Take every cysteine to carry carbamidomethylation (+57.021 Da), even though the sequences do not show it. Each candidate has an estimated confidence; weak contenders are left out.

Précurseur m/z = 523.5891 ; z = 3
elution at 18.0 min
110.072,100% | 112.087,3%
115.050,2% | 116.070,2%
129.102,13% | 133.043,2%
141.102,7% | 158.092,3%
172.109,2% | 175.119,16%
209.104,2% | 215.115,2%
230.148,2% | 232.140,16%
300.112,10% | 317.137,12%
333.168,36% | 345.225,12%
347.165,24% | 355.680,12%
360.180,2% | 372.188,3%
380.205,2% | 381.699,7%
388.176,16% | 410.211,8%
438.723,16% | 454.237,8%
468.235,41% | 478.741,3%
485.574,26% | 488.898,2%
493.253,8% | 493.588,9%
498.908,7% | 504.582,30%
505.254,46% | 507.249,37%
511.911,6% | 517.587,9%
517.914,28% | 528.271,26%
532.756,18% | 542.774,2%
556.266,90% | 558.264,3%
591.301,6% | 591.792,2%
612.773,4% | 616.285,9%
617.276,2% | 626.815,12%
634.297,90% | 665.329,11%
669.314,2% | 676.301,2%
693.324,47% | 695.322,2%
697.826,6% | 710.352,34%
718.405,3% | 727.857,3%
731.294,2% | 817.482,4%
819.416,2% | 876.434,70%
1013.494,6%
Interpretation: CRAPAHK(gg)ECLGR (prob. 0.99)
PTMs: a diglycine remnant of ubiquitin on K7 | Formula: C62H105N25O19S2 | Calculated mass: 1567.7460 Da | Explained intensity: 77% | Protein match: Proto-oncogene vav (Vav1, P27870) | Precursor neutral mass: 1567.745 Da | Residues the ladder does not order: C1-R2
Fragment assignments: [(175.119, "y1"), (232.140, "y2"), (345.225, "y3"), (505.254, "y4"), (634.297, "y5"), (876.434, "y6"), (438.723, "y6²⁺"), (1013.494, "y7"), (507.249, "y7²⁺"), (542.774, "y8²⁺"), (591.301, "y9²⁺"), (626.815, "y10²⁺"), (317.137, "b2"), (388.176, "b3"), (556.266, "b5"), (693.324, "b6"), (347.165, "b6²⁺"), (468.235, "b7²⁺"), (532.756, "b8²⁺"), (612.773, "b9²⁺"), (669.314, "b10²⁺"), (697.826, "b11²⁺"), (158.092, "y1-NH3"), (215.115, "y2-NH3"), (616.285, "y5-H2O"), (617.276, "y5-NH3"), (300.112, "b2-NH3"), (676.301, "b6-NH3"), (133.043, "a1"), (360.180, "a3"), (528.271, "a5"), (665.329, "a6"), (517.587, "precursor-H2O³⁺"), (517.914, "precursor-NH3³⁺"), (209.104, "int(AH)"), (372.188, "int(K(gg)E)"), (380.205, "int(HK(gg))"), (110.072, "H immonium"), (112.087, "R-NH3 immonium")]

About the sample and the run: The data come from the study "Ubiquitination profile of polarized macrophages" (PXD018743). Sample source (organism): Mus musculus. The digest was prepared with trypsin. These are HCD spectra acquired on Q Exactive.